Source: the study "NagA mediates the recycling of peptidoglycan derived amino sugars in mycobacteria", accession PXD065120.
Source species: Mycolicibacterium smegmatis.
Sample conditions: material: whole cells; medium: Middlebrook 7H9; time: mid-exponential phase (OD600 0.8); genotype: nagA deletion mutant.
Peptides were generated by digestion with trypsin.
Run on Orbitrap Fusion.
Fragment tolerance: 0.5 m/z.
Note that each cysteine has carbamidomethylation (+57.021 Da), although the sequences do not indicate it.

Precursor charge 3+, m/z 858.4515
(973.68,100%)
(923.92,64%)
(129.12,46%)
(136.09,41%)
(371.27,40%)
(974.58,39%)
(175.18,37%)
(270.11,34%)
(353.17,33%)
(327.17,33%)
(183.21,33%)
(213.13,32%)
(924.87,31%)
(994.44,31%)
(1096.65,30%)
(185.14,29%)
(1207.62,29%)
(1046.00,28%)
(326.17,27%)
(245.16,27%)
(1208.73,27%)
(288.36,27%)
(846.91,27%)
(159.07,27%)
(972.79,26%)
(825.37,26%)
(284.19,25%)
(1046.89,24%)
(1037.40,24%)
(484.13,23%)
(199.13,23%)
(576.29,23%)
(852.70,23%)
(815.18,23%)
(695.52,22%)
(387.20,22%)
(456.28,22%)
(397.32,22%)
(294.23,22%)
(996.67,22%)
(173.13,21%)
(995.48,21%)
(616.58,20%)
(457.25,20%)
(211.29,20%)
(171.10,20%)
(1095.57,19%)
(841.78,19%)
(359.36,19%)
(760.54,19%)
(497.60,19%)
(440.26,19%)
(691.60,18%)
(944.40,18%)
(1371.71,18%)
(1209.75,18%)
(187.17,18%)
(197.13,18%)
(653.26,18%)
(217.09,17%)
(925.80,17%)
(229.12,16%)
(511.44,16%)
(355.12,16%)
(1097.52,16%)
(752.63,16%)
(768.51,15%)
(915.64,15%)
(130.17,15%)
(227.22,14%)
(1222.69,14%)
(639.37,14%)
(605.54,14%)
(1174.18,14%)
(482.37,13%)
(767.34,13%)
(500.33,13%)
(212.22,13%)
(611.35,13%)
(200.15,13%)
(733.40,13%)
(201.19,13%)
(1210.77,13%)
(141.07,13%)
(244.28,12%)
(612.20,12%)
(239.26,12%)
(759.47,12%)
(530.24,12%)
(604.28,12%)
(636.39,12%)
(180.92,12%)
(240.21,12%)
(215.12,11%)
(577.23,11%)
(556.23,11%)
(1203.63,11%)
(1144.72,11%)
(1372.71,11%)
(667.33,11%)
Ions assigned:
y1 175.18
y6 576.29
y8 760.54
y10 994.44
y11 1095.57
y13 1371.71
y17^2 923.92
b2 211.29
b3 326.17
b5 484.13
b8 825.37
y2-17 245.16
y4-17 387.20
a2 183.21
precursor-18^3 852.70
imm Y 136.09
y6 isotope 577.23
y10 isotope 995.48
y13 isotope 1372.71
Hits:
#1 LPDGTPFPTLYYLTHPALTAAASR [99%]
Intensity explained: 23%; Bonds covered: 11 of 23; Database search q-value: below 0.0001; Precursor neutral mass: 2572.333 Da; Residues whose order the peaks leave open: L1-P2, G4-T5, P6-F7, T9-Y11, Y12-L13, H15-P16, A17-L18, T19-S23